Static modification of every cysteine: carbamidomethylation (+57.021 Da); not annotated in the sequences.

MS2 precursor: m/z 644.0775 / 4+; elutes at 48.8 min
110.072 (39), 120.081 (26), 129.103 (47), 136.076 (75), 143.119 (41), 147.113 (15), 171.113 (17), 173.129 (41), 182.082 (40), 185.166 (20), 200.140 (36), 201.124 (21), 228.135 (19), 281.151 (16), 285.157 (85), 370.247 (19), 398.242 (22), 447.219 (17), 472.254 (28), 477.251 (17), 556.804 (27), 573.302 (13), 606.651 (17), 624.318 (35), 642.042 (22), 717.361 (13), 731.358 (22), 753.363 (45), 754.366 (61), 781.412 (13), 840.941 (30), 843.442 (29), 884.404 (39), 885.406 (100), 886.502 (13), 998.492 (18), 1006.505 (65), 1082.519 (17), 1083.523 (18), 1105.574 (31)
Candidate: HKDFDIHGVQFHPESLLTPGGNK - probable, 90%
Calculated monoisotopic mass: 2572.2823 Da; Mass error: -0.5 ppm; Share of listed intensity explained: 30%; Neutral mass: 2572.281 Da; Order not shown by the fragments: H1-I6, G8-H12, P13-E14, S15-L17, P19-N22
Fragment annotation:
110.072 39 imm. H
120.081 26 imm. F
129.103 47 y1-H2O
136.076 75 n/a
143.119 41 n/a
147.113 15 y1
171.113 17 n/a
173.129 41 n/a
182.082 40 n/a
185.166 20 n/a
200.140 36 n/a
201.124 21 n/a
228.135 19 n/a
281.151 16 n/a
285.157 85 int(GVQ)
370.247 19 n/a
398.242 22 n/a
447.219 17 b7^2
472.254 28 y5
477.251 17 n/a
556.804 27 y11^2
573.302 13 y6
606.651 17 y17^3
624.318 35 n/a
642.042 22 n/a
717.361 13 n/a
731.358 22 b12^2
753.363 45 n/a
754.366 61 n/a
781.412 13 n/a
840.941 30 y16^2
843.442 29 n/a
884.404 39 n/a
885.406 100 n/a
886.502 13 y9
998.492 18 n/a
1006.505 65 n/a
1082.519 17 n/a
1083.523 18 n/a
1105.574 31 n/a

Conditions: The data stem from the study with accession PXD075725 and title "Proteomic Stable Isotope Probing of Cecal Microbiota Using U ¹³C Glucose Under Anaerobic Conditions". Sample details: organism: mouse cecal microbiota; treatment: 100% U-13C glucose labelling; medium: deoxygenated M9 medium with 0.3 g/L sodium thioglycolate; setting: anaerobic incubation. Cleaved with trypsin. Peptides were fragmented with HCD and the spectra were recorded on Orbitrap Fusion Lumos.